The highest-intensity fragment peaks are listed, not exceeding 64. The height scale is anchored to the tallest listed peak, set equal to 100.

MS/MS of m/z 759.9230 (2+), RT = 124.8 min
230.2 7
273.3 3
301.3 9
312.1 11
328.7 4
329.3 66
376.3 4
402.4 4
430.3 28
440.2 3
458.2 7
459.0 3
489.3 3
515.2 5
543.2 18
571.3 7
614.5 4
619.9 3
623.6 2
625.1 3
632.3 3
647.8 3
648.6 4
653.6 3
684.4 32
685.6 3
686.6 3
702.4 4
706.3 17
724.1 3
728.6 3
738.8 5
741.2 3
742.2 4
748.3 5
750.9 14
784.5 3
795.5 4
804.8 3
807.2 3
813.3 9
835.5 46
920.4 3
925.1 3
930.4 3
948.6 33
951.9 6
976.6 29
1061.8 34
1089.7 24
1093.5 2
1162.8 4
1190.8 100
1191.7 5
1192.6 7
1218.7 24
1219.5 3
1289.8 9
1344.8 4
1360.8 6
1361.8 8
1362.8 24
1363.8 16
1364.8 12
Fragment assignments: a1 (273.3) | b1 (301.3) | y3-NH3 (312.1) | y3 (329.3) | a2 (402.4) | b2 (430.3) | y4-H2O (440.2) | y4 (458.2) | b3 (543.2) | y5 (571.3) | y6 (684.4) | y6 isotope (685.6) | b4 (706.3) | precursor-H2O²⁺ (750.9) | y7-H2O (795.5) | y7 (813.3) | b5 (835.5) | b6-H2O (930.4) | b6 (948.6) | y8 (976.6) | b7 (1061.8) | y9 (1089.7) | a8 (1162.8) | b8 (1190.8) | b8 isotope (1191.7) | y10 (1218.7) | b10 (1344.8)
Possible peptides:
1. [TMT6plex]-AEIYELLEPGR, very strong, 99%
Molecular formula: C66[13C]4H112N15[15N]O21
Theoretical neutral mass: 1517.8292 Da
Precursor error: +1.4 ppm
Cleavages seen: 9 of 10
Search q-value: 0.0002
Stretches of unproven order: P9-G10

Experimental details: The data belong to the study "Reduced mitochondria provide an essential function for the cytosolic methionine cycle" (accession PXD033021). The specimen is from Paratrimastix pyriformis. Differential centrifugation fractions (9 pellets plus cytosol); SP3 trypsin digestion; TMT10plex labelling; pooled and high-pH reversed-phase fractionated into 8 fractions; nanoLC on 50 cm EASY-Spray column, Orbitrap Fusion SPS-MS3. Recorded for this sample: material: cells; tmt channels: differential centrifugation subcellular fractions (LOPIT). Proteolytic enzyme: trypsin. These are CID spectra acquired on Orbitrap Fusion. Fragment m/z values are accurate only to about 0.5.